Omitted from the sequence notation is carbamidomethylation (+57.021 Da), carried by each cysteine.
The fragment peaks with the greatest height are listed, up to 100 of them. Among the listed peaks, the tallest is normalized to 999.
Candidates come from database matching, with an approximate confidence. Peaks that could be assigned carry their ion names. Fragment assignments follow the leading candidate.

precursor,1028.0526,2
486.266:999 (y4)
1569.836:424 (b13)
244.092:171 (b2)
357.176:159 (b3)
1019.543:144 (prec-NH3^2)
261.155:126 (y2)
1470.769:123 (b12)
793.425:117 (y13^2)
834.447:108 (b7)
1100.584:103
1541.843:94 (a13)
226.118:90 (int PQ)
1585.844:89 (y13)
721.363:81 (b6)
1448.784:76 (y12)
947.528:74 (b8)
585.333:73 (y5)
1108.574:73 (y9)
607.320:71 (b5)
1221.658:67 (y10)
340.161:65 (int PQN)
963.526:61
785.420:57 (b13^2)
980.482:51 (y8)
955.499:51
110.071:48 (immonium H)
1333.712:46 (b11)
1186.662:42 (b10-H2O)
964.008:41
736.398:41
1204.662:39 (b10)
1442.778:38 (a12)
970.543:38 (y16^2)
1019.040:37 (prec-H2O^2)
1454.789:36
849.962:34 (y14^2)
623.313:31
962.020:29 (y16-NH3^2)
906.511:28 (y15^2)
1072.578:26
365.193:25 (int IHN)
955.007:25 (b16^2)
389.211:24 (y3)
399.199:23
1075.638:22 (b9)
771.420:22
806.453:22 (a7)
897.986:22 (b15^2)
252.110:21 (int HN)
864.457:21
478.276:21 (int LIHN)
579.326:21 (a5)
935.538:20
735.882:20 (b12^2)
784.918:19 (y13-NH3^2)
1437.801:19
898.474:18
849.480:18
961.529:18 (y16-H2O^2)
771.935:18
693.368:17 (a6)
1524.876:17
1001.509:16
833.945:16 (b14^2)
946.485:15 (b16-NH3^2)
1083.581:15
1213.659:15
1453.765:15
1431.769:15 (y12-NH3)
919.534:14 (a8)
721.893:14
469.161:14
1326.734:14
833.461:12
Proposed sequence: DQLIHNLLKEEHVPQNK (confidence 99%)
Chemical formula: C90H147N27O28
Monoisotopic mass: 2054.0909 Da
Precursor error: -0.1 ppm
Bond coverage: 16 of 16
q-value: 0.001

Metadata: Sample details: material: aldolase protein. Digestion protease: trypsin. These are HCD spectra.